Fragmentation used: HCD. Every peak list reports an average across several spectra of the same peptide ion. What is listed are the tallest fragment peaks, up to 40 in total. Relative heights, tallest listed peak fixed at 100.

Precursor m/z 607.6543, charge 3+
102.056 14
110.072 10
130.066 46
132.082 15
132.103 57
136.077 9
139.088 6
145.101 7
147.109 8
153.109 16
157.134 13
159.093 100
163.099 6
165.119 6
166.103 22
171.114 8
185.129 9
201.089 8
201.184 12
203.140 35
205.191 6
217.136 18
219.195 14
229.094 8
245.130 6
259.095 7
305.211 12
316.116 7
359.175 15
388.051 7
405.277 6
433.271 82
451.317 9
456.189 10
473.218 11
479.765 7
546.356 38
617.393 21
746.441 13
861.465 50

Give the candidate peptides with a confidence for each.
- [iTRAQ8plex]-QLAEDPFNNWVAL: 0.99

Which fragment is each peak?
| m/z | ion |
|---|---|
| 102.056 | imm E |
| 132.103 | y1 |
| 159.093 | imm W |
| 171.114 | internal VA |
| 185.129 | y2-H2O |
| 201.089 | internal AE |
| 203.140 | y2 |
| 217.136 | internal PF-CO |
| 229.094 | internal NN |
| 245.130 | internal PF |
| 305.211 | whole tag |
| 316.116 | internal AED |
| 359.175 | internal PFN |
| 405.277 | a1 |
| 433.271 | b1 |
| 473.218 | internal PFNN |
| 546.356 | b2 |
| 617.393 | b3 |
| 746.441 | b4 |
| 861.465 | b5 |